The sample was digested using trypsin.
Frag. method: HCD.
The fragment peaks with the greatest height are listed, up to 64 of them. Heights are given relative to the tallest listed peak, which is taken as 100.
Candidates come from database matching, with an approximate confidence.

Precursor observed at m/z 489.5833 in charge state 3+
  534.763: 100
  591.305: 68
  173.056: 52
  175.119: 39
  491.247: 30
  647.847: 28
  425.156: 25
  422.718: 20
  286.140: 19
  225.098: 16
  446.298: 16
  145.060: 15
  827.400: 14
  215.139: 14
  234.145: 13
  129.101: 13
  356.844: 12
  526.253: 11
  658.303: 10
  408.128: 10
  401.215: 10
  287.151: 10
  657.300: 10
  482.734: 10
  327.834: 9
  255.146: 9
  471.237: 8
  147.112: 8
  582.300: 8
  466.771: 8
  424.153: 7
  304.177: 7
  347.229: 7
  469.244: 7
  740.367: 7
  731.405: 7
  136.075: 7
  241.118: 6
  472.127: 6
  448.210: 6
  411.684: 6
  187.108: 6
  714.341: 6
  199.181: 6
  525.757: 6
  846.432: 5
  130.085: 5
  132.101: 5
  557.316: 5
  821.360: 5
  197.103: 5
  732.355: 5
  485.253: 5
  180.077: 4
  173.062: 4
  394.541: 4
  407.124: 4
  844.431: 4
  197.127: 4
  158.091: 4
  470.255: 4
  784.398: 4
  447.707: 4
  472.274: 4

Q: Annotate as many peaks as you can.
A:
a1 145.06
y1-NH3 158.09
b1 173.06
y1 175.12
internal SH-CO 197.10
internal SH 225.10
b2 286.14
y9(3+) 356.84
y10(3+) 394.54
y3 401.22
y7(2+) 422.72
y8-NH3(2+) 482.73
y8(2+) 491.25
y9-H2O(2+) 525.76
y9-NH3(2+) 526.25
y9(2+) 534.76
y4 557.32
b10(2+) 582.30
y10(2+) 591.31
y11(2+) 647.85
y6-NH3 740.37
y7-NH3 827.40
y7 844.43

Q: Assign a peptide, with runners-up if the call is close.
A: [Carbamyl]-ELLSHSAERPER
Confidence: almost certain
Alternative assignments: none close